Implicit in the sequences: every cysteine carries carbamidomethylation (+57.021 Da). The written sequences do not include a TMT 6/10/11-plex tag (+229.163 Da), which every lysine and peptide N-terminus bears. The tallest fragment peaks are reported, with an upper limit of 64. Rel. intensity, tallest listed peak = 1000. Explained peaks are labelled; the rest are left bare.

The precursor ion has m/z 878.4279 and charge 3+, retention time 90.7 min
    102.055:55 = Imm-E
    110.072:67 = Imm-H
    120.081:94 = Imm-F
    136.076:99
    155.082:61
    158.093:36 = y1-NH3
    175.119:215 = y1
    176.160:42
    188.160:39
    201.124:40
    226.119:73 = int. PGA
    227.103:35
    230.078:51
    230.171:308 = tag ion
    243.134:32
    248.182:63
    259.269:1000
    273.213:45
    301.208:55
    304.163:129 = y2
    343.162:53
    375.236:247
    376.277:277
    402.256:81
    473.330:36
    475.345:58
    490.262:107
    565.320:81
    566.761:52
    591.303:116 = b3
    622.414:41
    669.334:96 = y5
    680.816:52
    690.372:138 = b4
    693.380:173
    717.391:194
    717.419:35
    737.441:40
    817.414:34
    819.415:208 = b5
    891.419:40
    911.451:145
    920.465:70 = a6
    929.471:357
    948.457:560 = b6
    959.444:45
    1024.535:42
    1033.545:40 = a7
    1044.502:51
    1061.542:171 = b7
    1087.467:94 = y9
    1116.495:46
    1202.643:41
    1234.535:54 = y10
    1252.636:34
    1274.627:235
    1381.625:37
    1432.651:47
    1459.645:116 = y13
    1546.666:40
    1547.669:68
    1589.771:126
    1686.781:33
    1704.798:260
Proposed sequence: EMTVEELLPGAFSSEDLHDER
P(correct): 0.99
Next best: none in contention
Calculated mass: 2632.2530 Da
Precursor mass error: +3.4 ppm
Measured neutral mass: 2632.262 Da
Order taken from the database: E1-T3, P9-A11, S13-D16, L17-D19

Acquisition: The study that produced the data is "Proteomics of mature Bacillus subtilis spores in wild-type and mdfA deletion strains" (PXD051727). Sample origin: Bacillus subtilis PY79. Recorded for this sample: strain: PY79; material: mature spores; extract: high pH reversed-phase peptide fraction; fraction: 2. Protein digestion was performed with trypsin. Acquired on Orbitrap Fusion.